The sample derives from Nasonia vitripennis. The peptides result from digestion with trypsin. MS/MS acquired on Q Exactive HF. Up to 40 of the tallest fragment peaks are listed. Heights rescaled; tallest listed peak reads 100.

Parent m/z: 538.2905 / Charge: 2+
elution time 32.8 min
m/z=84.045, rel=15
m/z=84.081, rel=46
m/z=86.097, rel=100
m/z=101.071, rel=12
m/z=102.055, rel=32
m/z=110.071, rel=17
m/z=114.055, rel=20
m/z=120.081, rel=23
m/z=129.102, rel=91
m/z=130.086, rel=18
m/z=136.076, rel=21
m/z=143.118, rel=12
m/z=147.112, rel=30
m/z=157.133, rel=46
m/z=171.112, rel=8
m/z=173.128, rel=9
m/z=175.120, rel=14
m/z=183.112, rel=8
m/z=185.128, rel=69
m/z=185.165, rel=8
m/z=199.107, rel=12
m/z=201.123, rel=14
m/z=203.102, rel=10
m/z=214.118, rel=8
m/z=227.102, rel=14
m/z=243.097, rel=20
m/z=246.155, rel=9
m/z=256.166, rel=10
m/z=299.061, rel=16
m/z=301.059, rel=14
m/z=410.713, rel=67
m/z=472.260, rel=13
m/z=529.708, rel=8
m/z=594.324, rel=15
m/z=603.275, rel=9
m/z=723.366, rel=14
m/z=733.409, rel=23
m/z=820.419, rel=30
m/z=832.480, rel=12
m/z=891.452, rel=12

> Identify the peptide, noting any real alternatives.
ALAPEYAAAAK
How sure: very strong

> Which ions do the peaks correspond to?
immonium E-18 84.045, immonium K-17 84.081, immonium L/I 86.097, immonium E 102.055, y1-18 129.102, y1-17 130.086, immonium Y 136.076, y1 147.112, a2 157.133, b2 185.128, internal PE-28 199.107, y2-17 201.123, internal AAA 214.118, internal PE 227.102, b3 256.166, y8^2 410.713, y6 594.324, internal PEYAAA 603.275, y7 723.366, y8 820.419, y9 891.452

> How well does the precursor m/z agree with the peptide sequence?
Error -4.2 ppm vs. calculated m/z 538.2928.

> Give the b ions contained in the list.
b2 and b3.

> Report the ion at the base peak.
The peak at m/z 86.097 is the ion immonium L/I, which here means the immonium ion of leucine or isoleucine.